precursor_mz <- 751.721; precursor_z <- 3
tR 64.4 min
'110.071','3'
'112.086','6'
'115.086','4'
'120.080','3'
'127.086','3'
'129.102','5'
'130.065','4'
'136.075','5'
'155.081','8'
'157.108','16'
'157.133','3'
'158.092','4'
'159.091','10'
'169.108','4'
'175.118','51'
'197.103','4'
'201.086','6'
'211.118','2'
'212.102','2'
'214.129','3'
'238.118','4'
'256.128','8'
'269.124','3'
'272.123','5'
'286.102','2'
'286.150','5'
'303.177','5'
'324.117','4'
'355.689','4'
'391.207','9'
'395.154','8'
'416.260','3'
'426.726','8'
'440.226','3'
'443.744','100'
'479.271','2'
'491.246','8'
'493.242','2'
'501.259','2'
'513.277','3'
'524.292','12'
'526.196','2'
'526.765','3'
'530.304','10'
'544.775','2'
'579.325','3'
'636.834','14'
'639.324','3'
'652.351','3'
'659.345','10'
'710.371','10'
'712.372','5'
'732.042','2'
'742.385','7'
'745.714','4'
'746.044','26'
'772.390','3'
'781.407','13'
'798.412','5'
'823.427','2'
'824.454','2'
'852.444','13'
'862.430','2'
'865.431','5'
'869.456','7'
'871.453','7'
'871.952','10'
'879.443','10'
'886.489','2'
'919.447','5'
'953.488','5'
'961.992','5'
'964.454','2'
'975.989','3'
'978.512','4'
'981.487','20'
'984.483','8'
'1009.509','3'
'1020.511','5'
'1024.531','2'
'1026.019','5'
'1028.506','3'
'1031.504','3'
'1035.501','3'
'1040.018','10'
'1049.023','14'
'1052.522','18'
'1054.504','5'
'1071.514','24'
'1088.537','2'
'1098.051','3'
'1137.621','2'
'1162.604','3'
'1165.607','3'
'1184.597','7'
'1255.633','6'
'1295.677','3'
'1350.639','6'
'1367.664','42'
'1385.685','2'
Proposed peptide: RGPGGVWAAEAISDARENIQR 99%
Elemental formula: C95H153N33O31 | Matched intensity: 79% | Stretches of unproven order: P3-V6, A15-R16
Fragment ions:
mz,ion
443.744,y_7²⁺
175.118,y_1
1367.664,b_14
746.044,precursor-NH3³⁺
1071.514,y_9-NH3
981.487,b_10
1052.522,b_11
157.108,y_1-H2O
1049.023,y_20²⁺
636.834,y_11²⁺
852.444,b_9
781.407,b_8
524.292,b_6
710.371,b_7
1040.018,b_20²⁺
159.091,imm(W)
530.304,y_4
659.345,y_5
391.207,b_8²⁺
491.246,b_10²⁺
426.726,b_9²⁺
155.081,internal GP
984.483,y_8-NH3
1184.597,y_10-NH3
869.456,y_7-NH3
1350.639,b_14-NH3
201.086,internal AE
1255.633,y_11-NH3
112.086,imm(R-NH3)
865.431,y_15²⁺
303.177,y_2
919.447,b_18²⁺
272.123,internal AAE
798.412,y_6-NH3
953.488,a_10
286.150,y_2-NH3
1020.511,y_19²⁺
745.714,precursor-H2O³⁺
197.103,b_2-NH3
355.689,b_7²⁺
158.092,y_1-NH3
526.765,b_11²⁺
269.124,internal GPGG
513.277,y_4-NH3
214.129,b_2
772.390,y_14²⁺
975.989,b_19²⁺
1031.504,b_20-NH3²⁺
1035.501,b_11-NH3
127.086,internal GP-CO
1165.607,b_12
416.260,y_3
1024.531,a_11
212.102,internal GPG
886.489,y_7
501.259,y_8²⁺
544.775,y_9²⁺
1088.537,y_9
824.454,a_9
862.430,b_17²⁺
964.454,b_10-NH3

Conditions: Source species: Homo sapiens. Experimental condition: clinical group: histologically normal; time: adult; material: rectum; extract: basic reversed-phase peptide fractionation; method: basic reversed-phase fractionation, LTQ Orbitrap Elite; fraction: 11. Precursors were fragmented using HCD.